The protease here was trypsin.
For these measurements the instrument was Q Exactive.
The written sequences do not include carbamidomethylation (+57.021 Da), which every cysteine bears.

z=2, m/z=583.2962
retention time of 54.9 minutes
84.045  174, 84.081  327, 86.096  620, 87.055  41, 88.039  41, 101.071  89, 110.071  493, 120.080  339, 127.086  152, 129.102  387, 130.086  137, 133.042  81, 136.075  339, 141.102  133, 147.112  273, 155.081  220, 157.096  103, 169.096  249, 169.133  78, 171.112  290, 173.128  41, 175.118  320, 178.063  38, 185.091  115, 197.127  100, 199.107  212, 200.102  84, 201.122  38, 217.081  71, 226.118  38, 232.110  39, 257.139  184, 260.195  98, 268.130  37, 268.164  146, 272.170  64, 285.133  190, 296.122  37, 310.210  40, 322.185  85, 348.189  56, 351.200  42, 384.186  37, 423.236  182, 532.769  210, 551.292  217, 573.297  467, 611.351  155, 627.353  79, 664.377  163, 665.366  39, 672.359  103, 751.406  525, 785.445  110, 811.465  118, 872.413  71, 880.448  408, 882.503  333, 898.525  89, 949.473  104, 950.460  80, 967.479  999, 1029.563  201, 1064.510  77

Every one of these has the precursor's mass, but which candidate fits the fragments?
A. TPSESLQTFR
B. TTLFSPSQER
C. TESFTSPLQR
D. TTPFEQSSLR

The peptide is TPSESLQTFR (A).

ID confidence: high, 99%
Peak assignments:
175.118	y1
322.185	y2
423.236	y3
551.292	y4
664.377	y5
751.406	y6
880.448	y7
967.479	y8
532.769	y9²⁺
199.107	b2
949.473	y8-H2O
950.460	y8-NH3
268.130	b3-H2O
171.112	a2
157.096	internal-PS-CO
173.128	internal-SL-CO
185.091	internal-PS
201.122	internal-SL
217.081	internal-SE
84.045	Imm-E-H2O
86.096	Imm-L/I
101.071	Imm-Q
120.080	Imm-F